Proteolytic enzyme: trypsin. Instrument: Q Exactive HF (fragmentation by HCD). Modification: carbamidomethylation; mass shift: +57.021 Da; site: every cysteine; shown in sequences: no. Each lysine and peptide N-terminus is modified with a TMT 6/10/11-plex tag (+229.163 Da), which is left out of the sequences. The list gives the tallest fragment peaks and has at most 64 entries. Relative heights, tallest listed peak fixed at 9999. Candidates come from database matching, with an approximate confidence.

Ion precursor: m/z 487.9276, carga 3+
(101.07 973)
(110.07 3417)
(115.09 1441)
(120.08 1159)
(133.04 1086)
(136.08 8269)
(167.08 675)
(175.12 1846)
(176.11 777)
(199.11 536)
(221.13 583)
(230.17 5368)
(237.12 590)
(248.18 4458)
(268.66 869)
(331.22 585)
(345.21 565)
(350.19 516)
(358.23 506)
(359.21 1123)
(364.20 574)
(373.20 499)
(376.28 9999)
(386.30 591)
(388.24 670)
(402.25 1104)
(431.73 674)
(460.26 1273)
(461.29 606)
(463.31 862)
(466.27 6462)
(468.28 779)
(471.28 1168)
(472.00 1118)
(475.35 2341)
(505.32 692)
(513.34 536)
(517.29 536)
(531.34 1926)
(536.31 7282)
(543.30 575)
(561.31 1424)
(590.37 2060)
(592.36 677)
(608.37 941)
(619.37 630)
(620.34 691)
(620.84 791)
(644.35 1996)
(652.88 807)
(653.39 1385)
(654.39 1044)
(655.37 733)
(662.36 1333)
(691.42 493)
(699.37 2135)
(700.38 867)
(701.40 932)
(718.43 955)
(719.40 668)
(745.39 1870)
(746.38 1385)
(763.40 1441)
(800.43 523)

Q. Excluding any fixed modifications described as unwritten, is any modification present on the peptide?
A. The answer is no.

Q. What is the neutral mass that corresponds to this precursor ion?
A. The expression (m/z − 1.00728) × 3 evaluates to 1460.761 Da.

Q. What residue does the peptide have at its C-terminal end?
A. Lysine [K].

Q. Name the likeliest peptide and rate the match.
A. ETTTTYCK (99%)

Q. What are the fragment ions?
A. 133.04 (imm C(cam)), 136.08 (imm Y), 230.17 (whole tag), 268.66 (y2^2), 331.22 (a1), 359.21 (b1), 376.28 (y1), 460.26 (b2), 536.31 (y2), 543.30 (b3-18), 561.31 (b3), 644.35 (b4-18), 662.36 (b4), 699.37 (y3), 745.39 (b5-18), 763.40 (b5), 800.43 (y4)

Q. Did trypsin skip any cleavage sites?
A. Count: 0.

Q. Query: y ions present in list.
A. y1, y2, y3 and y4.